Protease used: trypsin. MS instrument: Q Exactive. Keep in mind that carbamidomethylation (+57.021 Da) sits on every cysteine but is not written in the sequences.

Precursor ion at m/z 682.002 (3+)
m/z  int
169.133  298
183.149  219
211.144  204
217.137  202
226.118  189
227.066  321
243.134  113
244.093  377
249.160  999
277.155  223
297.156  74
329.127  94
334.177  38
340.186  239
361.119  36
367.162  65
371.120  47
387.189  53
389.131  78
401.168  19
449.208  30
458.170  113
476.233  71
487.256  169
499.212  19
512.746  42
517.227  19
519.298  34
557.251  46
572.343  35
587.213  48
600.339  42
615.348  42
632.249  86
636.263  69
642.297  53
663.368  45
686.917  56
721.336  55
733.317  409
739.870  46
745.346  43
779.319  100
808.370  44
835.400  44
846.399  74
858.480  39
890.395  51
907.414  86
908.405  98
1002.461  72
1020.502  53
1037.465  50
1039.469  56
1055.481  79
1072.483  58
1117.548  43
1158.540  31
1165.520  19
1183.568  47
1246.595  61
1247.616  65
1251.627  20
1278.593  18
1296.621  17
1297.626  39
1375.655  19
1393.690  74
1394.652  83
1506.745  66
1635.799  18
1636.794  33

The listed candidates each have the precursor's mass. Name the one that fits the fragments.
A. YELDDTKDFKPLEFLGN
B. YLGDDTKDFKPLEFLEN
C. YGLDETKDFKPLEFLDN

Best fit: B
Totals of matched b and y ions: 1 for A, 9 for B and 2 for C.

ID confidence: 0.99
Marked peaks:
mz,ion
244.093,y2-18
249.160,a2
277.155,b2
334.177,b3
340.186,internal PLE
389.131,internal GDDT
401.168,internal LGDD
449.208,b4
487.256,internal PLEF
519.298,internal KDFK
600.339,internal PLEFL
835.400,b14^2
890.395,b8-18
908.405,b8
1037.465,b9-18
1055.481,b9
1183.568,b10
1251.627,y10
1393.690,b12